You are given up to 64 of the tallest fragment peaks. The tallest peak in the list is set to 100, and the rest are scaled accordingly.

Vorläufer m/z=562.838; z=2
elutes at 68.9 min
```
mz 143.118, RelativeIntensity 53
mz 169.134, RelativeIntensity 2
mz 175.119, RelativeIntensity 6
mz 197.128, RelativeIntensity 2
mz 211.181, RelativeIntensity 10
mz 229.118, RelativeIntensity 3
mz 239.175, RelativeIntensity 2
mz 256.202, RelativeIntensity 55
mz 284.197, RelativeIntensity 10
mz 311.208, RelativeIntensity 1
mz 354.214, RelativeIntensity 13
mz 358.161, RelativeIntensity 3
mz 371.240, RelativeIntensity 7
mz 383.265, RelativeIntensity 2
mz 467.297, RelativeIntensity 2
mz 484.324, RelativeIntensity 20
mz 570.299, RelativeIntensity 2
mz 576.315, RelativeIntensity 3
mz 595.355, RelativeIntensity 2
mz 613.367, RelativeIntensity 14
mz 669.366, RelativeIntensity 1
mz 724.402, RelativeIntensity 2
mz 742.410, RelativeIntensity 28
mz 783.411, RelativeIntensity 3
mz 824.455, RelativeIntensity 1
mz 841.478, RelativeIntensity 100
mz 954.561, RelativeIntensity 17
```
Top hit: [Carbamidomethyl]-LIVEELPVR [0.90]
Calculated mass: 1123.6601 Da
Matched intensity: 94%
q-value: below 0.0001
Protein: Titin (Ttn, A2ASS6)
Protein's organism: Mus musculus
Observed mass: 1123.661 Da
Order taken from the database: P7-V8
Peak assignments:
mz,ion
143.118,a1
169.134,PV-CO internal
175.119,y1
197.128,PV internal
229.118,VE internal
256.202,a2
284.197,b2
354.214,y3-NH3
358.161,VEE internal
371.240,y3
383.265,b3
467.297,y4-NH3
484.324,y4
595.355,y5-H2O
613.367,y5
724.402,y6-H2O
742.410,y6
824.455,y7-NH3
841.478,y7
954.561,y8

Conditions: The sample material stems from Mus musculus. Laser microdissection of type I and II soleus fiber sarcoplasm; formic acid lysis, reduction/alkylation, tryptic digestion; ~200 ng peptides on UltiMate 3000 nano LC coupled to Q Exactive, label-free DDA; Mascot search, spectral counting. Recorded for this sample: material: soleus muscle fiber sarcoplasm, laser-microdissected; extract: tryptic digest. Proteolytic enzyme: trypsin. Spectra from Q Exactive.